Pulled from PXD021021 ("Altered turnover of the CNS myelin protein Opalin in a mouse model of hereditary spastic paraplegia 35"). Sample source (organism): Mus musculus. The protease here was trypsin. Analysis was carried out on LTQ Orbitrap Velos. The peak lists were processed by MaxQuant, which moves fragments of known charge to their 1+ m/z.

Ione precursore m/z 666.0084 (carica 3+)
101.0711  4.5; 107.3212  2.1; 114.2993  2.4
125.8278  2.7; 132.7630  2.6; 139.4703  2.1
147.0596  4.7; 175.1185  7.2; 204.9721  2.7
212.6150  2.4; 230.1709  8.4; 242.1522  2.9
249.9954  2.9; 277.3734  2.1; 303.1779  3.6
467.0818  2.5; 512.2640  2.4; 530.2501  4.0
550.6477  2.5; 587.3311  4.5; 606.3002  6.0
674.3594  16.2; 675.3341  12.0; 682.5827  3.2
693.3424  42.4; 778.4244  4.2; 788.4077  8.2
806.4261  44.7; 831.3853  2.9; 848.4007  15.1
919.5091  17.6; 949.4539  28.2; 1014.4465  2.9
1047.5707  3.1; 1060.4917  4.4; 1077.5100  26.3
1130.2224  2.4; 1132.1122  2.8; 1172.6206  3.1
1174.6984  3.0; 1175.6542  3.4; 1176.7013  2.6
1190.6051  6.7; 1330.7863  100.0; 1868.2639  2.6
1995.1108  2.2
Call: [+229.1629]-DFNSIIQTC[+71.0371]SGNIQR
Estimated probability: 0.99
Not ruled out: nothing close
Molecular formula: C81[13C]4H139N24[15N]O28S
Theoretical neutral mass: 1995.0047 Da
Species: Mus musculus
Observed mass: 1995.003 Da
Identified fragments:
101.0711: Imm-Q
175.1185: y1
230.1709: intact tag
242.1522: int. IQ
303.1779: y2
530.2501: y9-H2O++
587.3311: y5
674.3594: y6
675.3341: b4-H2O
693.3424: b4
788.4077: b5-H2O
806.4261: b5
831.3853: y7-NH3
848.4007: y7
919.5091: b6
949.4539: y8
1047.5707: b7
1060.4917: y9-NH3
1077.5100: y9
1190.6051: y10